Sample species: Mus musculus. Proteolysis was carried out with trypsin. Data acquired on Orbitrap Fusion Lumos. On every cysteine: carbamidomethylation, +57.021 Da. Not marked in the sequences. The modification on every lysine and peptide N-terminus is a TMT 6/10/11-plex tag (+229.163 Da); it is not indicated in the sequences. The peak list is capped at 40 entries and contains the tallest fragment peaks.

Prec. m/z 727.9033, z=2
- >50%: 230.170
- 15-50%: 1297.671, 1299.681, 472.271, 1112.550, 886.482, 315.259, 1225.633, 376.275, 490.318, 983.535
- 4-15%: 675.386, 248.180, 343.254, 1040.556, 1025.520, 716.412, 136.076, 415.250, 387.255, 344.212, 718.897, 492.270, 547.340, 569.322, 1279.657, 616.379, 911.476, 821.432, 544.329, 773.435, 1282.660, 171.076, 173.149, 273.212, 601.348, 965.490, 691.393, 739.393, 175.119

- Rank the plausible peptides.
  {"ISGGGYGSGGGK": 0.99}

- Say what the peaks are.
  y1 = 376.275; y3 = 490.318; y4 = 547.340; y6 = 691.393; y8 = 911.476; y10 = 1025.520; y11 = 1112.550; b1 = 343.254; b4 = 544.329; b5 = 601.348; b7 = 821.432; b9 = 965.490; a1 = 315.259; p-H2O 2+ = 718.897; imm. Y = 136.076; cleaved tag = 230.170

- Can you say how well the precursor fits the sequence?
  The deviation from the calculated m/z of 727.9038 is -0.7 ppm.

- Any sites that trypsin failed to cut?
  The peptide contains none.

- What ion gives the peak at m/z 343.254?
  The m/z 343.254 peak is b1, meaning the first residue (I), charge 1+.

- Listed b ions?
  b1, b4, b5, b7 and b9.